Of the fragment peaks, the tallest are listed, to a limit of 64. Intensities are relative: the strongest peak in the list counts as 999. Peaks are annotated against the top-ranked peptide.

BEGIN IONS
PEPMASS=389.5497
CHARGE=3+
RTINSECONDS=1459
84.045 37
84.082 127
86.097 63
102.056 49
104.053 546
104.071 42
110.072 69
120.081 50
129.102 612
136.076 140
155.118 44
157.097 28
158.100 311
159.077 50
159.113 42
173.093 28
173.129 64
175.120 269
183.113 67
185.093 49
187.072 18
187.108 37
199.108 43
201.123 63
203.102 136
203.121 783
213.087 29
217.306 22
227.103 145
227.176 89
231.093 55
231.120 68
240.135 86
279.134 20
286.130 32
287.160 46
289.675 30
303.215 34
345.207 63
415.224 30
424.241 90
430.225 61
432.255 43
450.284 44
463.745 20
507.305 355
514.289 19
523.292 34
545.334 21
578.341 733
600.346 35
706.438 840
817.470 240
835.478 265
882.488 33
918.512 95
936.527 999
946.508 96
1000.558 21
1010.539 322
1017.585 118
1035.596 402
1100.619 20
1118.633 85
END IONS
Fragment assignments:
mz,ion
175.12,y1
303.22,y2
450.28,y3
507.31,y4
578.34,y5
289.68,y5(2+)
706.44,y6
835.48,y7
936.53,y8
1035.60,y9
345.21,y6-NH3(2+)
817.47,y7-H2O
918.51,y8-H2O
1017.59,y9-H2O
203.12,a2
173.13,internal-VT-CO
183.11,internal-VT-H2O
201.12,internal-VT
84.05,immonium E-H2O
84.08,immonium K-NH3
102.06,immonium E
104.05,immonium M
120.08,immonium F
Candidate: MVTEKAGFKR
Estimated probability: 0.99
Molecular formula: C51H87N15O14S
Matched intensity: 66%
Bond coverage: 9 of 9
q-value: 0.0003
Taxon: Homo sapiens
Observed mass: 1165.627 Da
Order not fixed by the main ion series: none

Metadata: Sample: Homo sapiens. Conditions of this sample: extract: MHC class I immunoprecipitated peptides. Protease: none. Recorded on orbitrap.